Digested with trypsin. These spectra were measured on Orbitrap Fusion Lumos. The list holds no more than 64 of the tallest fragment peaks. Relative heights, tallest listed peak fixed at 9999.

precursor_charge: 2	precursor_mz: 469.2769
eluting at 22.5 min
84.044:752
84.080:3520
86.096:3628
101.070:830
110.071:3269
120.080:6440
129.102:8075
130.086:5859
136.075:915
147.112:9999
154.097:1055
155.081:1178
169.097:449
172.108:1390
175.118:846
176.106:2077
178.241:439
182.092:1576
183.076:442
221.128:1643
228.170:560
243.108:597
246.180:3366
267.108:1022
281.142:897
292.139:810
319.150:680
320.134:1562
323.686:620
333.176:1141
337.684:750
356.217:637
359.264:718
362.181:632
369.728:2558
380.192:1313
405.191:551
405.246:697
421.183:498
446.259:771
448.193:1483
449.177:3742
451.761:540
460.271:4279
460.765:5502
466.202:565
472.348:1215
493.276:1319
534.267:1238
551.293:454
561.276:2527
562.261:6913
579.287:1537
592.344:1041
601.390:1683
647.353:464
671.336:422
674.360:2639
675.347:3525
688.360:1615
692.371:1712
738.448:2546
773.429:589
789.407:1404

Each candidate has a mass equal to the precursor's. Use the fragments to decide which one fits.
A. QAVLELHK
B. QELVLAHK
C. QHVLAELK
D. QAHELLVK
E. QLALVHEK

D.

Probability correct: 0.99
Fragment ions: 84.044 imm. E-H2O; 84.080 imm. K-NH3; 86.096 imm. L/I; 101.070 a1; 110.071 imm. H; 129.102 y1-H2O; 130.086 y1-NH3; 147.112 y1; 172.108 a2; 182.092 b2-H2O; 183.076 b2-NH3; 228.170 y2-H2O; 246.180 y2; 267.108 int(HE); 281.142 b5-H2O++; 319.150 b3-H2O; 320.134 b3-NH3; 337.684 b6-H2O++; 356.217 int(ELL); 359.264 y3; 362.181 int(HEL-H2O); 369.728 y6++; 380.192 int(HEL); 405.246 y7++; 448.193 b4-H2O; 449.177 b4-NH3; 460.271 precursor-H2O++; 460.765 precursor-NH3++; 466.202 b4; 472.348 y4; 493.276 int(HELL); 551.293 a5; 561.276 b5-H2O; 562.261 b5-NH3; 579.287 b5; 601.390 y5; 674.360 b6-H2O; 675.347 b6-NH3; 692.371 b6; 738.448 y6; 773.429 b7-H2O
Probable co-eluting peptide: FTNQIGEK, 2+, precursor 468.74. Ions: 333.176 y3; 446.259 y4; 688.360 y6; 789.407 y7